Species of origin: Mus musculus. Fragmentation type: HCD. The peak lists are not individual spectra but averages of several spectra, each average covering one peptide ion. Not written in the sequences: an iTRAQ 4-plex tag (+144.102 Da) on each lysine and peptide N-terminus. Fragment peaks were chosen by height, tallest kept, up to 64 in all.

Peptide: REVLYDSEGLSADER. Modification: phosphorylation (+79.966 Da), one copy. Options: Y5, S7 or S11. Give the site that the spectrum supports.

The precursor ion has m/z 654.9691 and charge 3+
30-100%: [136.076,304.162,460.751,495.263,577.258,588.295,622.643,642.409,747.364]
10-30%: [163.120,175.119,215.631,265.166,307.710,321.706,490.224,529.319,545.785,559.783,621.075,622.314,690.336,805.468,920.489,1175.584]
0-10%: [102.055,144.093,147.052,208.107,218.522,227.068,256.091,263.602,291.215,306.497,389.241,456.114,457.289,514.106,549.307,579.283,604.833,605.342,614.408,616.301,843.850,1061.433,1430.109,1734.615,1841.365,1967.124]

A fit to b6²⁺ at 460.751, b5 at 805.468 and b6 at 920.489 is obtained with S7 and not with Y5. Ion(s) y5 at 577.258, y6 at 690.336 and y7 at 747.364: match for S7, no match for S11. It sits on S7: REVLYDS(+79.97)EGLSADER.

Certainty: secure, 99%
Peaks accounted for: imm(E) = 102.055 | imm(Y) = 136.076 | y1 = 175.119 | b2²⁺ = 215.631 | b3²⁺ = 265.166 | y2 = 304.162 | b4²⁺ = 321.706 | b6²⁺ = 460.751 | y4 = 490.224 | b7-H3PO4²⁺ = 495.263 | b3 = 529.319 | b8-H3PO4²⁺ = 559.783 | y5 = 577.258 | b9-H3PO4²⁺ = 588.295 | a4 = 614.408 | parent-H3PO4³⁺ = 622.314 | parent-H3PO4³⁺ iso1 = 622.643 | b4 = 642.409 | y6 = 690.336 | y7 = 747.364 | b5 = 805.468 | b6 = 920.489 | b9-H3PO4 = 1175.584